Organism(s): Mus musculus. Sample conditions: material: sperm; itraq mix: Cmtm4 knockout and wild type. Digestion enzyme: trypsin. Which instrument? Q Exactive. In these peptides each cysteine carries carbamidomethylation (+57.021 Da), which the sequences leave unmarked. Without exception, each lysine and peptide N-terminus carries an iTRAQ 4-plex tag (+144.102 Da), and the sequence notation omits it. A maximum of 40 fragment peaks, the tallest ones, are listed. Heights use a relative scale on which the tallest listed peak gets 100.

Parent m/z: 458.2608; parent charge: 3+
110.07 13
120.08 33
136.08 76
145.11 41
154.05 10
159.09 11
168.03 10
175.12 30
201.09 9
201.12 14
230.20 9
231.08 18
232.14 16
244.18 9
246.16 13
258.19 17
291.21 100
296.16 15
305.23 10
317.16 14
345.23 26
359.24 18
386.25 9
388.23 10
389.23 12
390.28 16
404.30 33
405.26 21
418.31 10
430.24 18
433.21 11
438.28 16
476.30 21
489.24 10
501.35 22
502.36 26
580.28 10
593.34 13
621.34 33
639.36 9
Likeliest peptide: LAEYLYANK - confident, 99%
Monoisotopic mass: 1371.7642 Da; Error: -2.6 ppm; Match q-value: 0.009; Neutral mass: 1371.761 Da; Order not fixed by the main ion series: A2-Y4
Peak annotations:
* 136.08 = immonium Y
* 145.11 = tag ion
* 230.20 = a1
* 258.19 = b1
* 291.21 = y1
* 388.23 = y2-17
* 405.26 = y2
* 476.30 = y3
* 593.34 = a4
* 621.34 = b4
* 639.36 = y4